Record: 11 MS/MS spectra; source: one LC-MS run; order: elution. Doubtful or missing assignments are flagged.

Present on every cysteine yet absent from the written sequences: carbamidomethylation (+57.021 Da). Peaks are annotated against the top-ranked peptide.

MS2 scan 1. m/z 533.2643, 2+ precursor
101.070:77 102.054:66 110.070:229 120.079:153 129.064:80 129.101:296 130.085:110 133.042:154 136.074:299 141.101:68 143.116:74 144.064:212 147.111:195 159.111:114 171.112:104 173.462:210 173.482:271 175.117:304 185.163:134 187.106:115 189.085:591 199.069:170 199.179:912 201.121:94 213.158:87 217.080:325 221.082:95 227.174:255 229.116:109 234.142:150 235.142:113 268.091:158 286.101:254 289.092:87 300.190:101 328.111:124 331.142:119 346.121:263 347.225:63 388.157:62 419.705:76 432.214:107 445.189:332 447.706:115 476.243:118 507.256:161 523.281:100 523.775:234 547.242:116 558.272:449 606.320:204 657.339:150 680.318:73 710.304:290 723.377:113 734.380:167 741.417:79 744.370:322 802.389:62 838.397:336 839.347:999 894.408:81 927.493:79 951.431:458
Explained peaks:
ion	m/z
y1	175.117
y3	432.214
y4	547.242
y5	710.304
y6	839.347
b2	227.174
a2	199.179
imm. Q	101.070
imm. E	102.054
imm. Y	136.074
Match: LIEYDQER
Reliability: fairly high
Runners-up: -
Modifications: none | Error: +0.2 ppm | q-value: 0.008
Likely also present: LGCQVCLSK, charge 2, m/z 532.77; its peaks: y1 147.111, b2 171.112, y2 234.142, b3 331.142, y3 347.225, y4 507.256, y5 606.320, y6 734.380, y7 894.408, y8 951.431

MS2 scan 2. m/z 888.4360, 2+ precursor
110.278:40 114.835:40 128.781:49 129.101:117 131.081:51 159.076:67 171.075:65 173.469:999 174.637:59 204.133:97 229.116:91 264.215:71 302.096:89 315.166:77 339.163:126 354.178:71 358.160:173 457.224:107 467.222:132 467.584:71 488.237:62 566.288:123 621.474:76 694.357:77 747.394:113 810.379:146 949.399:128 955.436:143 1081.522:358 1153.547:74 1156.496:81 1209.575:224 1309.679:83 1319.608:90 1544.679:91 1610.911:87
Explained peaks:
ion	m/z
y2	204.133
y9	949.399
y12	1319.608
b2	229.116
b3	358.160
b4	457.224
y1-H2O	129.101
y3-H2O	315.166
Match: VEEVLKEGTDEDVEGK
Reliability: fairly high
Runners-up: -
Modifications: none | Error: +5.7 ppm | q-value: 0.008

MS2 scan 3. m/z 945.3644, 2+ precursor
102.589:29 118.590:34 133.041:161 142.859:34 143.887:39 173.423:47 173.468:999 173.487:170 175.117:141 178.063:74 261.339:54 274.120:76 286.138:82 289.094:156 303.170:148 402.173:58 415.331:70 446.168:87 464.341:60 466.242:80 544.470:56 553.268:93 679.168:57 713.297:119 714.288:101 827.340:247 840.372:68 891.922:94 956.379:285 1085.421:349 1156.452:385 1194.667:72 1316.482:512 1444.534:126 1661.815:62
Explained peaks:
ion	m/z
y1	175.117
y2	303.170
y3	466.242
y4	553.268
y5	713.297
y6	827.340
y7	956.379
y8	1085.421
y9	1156.452
y10	1316.482
y11	1444.534
b3	286.138
b4	446.168
internal-LC	274.120
internal-CQ	289.094
imm. C(cam)	133.041
Match: GDLCQCAEENCSYQR
Reliability: high
Runners-up: -
Modifications: only the fixed ones | Error: +0.2 ppm | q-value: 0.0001

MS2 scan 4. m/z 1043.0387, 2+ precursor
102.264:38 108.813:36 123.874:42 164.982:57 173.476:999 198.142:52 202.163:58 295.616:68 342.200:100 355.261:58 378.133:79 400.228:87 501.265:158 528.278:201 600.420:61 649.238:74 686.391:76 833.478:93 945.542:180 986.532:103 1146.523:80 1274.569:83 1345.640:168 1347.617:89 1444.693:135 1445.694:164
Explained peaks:
ion	m/z
y5	501.265
y7	686.391
y11	986.532
y14	1345.640
y15	1444.693
b3	342.200
b4	528.278
y15 M+1	1445.694
Match: LVEWIVAQCGSGVGKPEAGK
Reliability: fairly high
Runners-up: -
Modifications: only the fixed ones | Error: -4.6 ppm | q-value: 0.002

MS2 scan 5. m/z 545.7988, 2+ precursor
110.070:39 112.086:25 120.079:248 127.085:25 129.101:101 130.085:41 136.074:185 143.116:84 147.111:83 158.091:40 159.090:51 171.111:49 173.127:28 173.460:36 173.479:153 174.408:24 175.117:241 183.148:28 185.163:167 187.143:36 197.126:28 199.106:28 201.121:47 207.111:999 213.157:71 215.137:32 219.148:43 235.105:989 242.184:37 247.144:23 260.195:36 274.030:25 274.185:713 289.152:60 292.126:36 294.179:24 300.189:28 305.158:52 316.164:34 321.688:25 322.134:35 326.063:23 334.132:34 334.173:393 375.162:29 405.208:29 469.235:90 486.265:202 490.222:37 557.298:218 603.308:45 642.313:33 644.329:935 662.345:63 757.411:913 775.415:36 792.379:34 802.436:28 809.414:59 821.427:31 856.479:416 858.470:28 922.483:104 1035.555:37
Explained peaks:
ion	m/z
y1	175.117
y2	274.185
y4	486.265
y5	557.298
y6	644.329
y7	757.411
y8	856.479
b2	235.105
b3	334.173
y1-NH3	158.091
y4-NH3	469.235
b3-H2O	316.164
a2	207.111
internal-LS-CO	173.127
internal-VL-CO	185.163
internal-LS	201.121
internal-VL	213.157
internal-FV-CO	219.148
internal-FV	247.144
internal-VLS	300.189
imm. R-NH3	112.086
imm. F	120.079
Match: SFVLSAPDVR
Reliability: high
Runners-up: -
Modifications: none | Error: +1.1 ppm | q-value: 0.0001

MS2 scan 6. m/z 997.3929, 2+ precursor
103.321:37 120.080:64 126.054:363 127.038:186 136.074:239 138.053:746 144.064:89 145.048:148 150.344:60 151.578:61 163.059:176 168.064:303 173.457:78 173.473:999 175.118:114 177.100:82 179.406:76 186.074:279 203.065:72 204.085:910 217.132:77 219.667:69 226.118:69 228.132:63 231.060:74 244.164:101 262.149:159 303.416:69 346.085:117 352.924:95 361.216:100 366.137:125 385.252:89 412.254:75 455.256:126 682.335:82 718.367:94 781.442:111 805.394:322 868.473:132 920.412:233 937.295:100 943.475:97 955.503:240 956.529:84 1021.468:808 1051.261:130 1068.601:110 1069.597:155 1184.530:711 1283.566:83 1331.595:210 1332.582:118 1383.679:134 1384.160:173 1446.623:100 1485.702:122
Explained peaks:
ion	m/z
y1	175.118
y2	262.149
y3	361.216
y6	718.367
y7	805.394
y8	920.412
y9	1021.468
y10	1184.530
y11	1331.595
y12	1446.623
b2	203.065
internal-DDD	346.085
imm. F	120.080
imm. Y	136.074
Match: SDDDDDFYTDSEDIVSR
Reliability: high
Runners-up: -
Modifications: none | Error: +0.2 ppm | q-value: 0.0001

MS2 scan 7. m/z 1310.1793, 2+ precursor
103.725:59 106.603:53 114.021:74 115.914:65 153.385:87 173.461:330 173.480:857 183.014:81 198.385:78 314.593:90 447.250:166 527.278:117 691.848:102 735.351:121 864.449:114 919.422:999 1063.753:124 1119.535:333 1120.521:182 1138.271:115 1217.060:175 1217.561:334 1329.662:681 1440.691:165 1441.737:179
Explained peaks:
ion	m/z
y5	447.250
y8	735.351
y10	919.422
y12	1119.535
y14	1329.662
y15-NH3	1440.691
b6-H2O	527.278
Match: LSTAATLNQYVQPISLPSGCAAAGTK
Reliability: low
Runners-up: -

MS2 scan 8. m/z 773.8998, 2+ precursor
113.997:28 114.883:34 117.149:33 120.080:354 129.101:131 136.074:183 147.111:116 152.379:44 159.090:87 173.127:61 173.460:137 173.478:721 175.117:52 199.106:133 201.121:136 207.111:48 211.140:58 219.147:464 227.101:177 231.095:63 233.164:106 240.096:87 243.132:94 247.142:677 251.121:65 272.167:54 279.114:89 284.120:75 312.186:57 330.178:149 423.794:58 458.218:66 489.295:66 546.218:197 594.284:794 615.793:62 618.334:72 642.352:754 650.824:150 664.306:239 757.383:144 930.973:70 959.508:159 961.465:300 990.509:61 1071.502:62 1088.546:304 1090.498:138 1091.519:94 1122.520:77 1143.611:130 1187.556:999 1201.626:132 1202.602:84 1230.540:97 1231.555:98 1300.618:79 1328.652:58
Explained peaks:
ion	m/z
y1	175.117
y2	272.167
y6	642.352
y7	757.383
y9	961.465
y10	1090.498
y11	1187.556
y11(2+)	594.284
y12(2+)	650.824
b2	247.142
b10-H2O	1071.502
a2	219.147
internal-PE-CO	199.106
internal-PE	227.101
internal-PEG	284.120
internal-PEGFD	546.218
imm. F	120.080
Match: FVIPEGFDPSSVPR
Reliability: high
Runners-up: -
Modifications: none | Error: +1.5 ppm | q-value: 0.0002

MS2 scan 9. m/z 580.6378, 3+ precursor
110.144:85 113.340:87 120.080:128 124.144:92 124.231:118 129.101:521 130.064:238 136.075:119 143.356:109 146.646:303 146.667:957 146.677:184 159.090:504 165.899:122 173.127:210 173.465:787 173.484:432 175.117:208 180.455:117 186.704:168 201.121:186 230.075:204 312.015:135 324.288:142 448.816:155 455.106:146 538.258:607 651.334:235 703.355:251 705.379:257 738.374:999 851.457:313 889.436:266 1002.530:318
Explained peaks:
ion	m/z
y1	175.117
y4	538.258
y5	651.334
y6	738.374
y7	851.457
b7	703.355
b8	889.436
b9	1002.530
imm. F	120.080
imm. W	159.090
Match: KGTDVTTWISIFSER
Reliability: fairly high
Runners-up: -
Modifications: none | Error: +1.5 ppm | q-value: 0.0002

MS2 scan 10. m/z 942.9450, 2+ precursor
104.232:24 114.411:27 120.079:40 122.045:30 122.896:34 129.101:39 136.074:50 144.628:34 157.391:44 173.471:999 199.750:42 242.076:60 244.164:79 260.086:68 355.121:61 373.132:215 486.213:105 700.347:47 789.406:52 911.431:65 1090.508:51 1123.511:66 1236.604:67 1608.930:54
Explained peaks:
ion	m/z
y2	244.164
y9	1123.511
y10	1236.604
y11(2+)	700.347
b4	373.132
b5	486.213
y1-H2O	129.101
b4-H2O	355.121
internal-GSD-H2O	242.076
internal-GSD	260.086
imm. F	120.079
imm. Y	136.074
Match: [Acetyl]-AGSDLYLDYHGFM[Oxidation]LPK
Reliability: fairly high
Runners-up: -
Modifications: acetylation on the N-terminus and oxidation on M13 | Error: -0.5 ppm | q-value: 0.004

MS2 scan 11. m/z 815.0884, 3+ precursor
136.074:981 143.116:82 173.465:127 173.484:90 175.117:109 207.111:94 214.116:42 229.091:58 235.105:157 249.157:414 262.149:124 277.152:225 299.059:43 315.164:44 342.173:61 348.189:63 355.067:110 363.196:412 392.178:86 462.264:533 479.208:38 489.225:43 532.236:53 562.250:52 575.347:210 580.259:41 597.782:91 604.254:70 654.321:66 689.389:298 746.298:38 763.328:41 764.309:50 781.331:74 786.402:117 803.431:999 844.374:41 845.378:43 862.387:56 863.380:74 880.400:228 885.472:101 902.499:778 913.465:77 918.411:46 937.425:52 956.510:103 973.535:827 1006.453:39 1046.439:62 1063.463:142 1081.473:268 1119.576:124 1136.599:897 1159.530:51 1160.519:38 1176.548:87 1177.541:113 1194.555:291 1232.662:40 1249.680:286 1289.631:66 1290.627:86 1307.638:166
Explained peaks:
ion	m/z
y1	175.117
y2	262.149
y3	363.196
y4	462.264
y5	575.347
y6	689.389
y7	803.431
y8	902.499
y9	973.535
y10	1136.599
y11	1249.680
b2	277.152
b3	392.178
b4	479.208
b5	580.259
b7	781.331
b8	880.400
b9	937.425
b11	1081.473
b12	1194.555
b13	1307.638
y7-NH3	786.402
y8-NH3	885.472
y9-NH3	956.510
y10-NH3	1119.576
y11-NH3	1232.662
b5-H2O	562.250
b7-H2O	763.328
b7-NH3	764.309
b8-H2O	862.387
b8-NH3	863.380
b11-H2O	1063.463
b12-H2O	1176.548
b13-H2O	1289.631
a2	249.157
internal-YA-CO	207.111
internal-NV	214.116
internal-NN	229.091
internal-YA	235.105
internal-GSGI	315.164
internal-NNI	342.173
internal-IYA	348.189
imm. Y	136.074
b12-H2O M+1	1177.541
b13-H2O M+1	1290.627
Match: YLDSTSNVGSGIIYAVNNIVTSR
Reliability: high
Runners-up: -
Modifications: none | Error: +1.8 ppm | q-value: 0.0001

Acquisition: The sample material stems from Labeo rohita. Recorded for this sample: material: intestine tissue; treatment: vehicle (PBS injection); time: 48 hours post infection. The protein sample was treated with trypsin for digestion. The instrument in this experiment was Orbitrap Fusion; ions were fragmented by HCD.